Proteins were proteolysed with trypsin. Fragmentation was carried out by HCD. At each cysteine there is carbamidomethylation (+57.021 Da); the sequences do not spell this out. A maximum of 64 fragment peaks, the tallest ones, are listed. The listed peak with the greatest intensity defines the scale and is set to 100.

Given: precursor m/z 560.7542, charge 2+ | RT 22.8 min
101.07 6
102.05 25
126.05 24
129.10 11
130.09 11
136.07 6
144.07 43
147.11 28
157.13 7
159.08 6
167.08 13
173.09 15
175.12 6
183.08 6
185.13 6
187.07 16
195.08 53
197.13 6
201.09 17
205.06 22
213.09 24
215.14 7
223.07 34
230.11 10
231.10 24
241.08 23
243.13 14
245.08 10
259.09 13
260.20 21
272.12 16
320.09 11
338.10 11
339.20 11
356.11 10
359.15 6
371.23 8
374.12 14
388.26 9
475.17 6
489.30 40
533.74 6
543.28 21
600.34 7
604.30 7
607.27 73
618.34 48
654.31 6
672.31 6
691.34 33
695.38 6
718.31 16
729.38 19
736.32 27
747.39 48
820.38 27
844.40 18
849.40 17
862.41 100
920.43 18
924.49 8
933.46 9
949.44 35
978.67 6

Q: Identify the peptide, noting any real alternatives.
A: (ac)-ESDEETQIK 99%

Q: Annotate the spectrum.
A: 147.11 = y1 | 260.20 = y2 | 388.26 = y3 | 489.30 = y4 | 618.34 = y5 | 747.39 = y6 | 862.41 = y7 | 949.44 = y8 | 259.09 = b2 | 374.12 = b3 | 129.10 = y1-H2O | 130.09 = y1-NH3 | 371.23 = y3-NH3 | 600.34 = y5-H2O | 729.38 = y6-H2O | 844.40 = y7-H2O | 241.08 = b2-H2O | 356.11 = b3-H2O | 144.07 = a1 | 231.10 = a2 | 230.11 = TQ internal | 245.08 = DE internal | 359.15 = ETQ internal | 101.07 = imm(Q) | 102.05 = imm(E)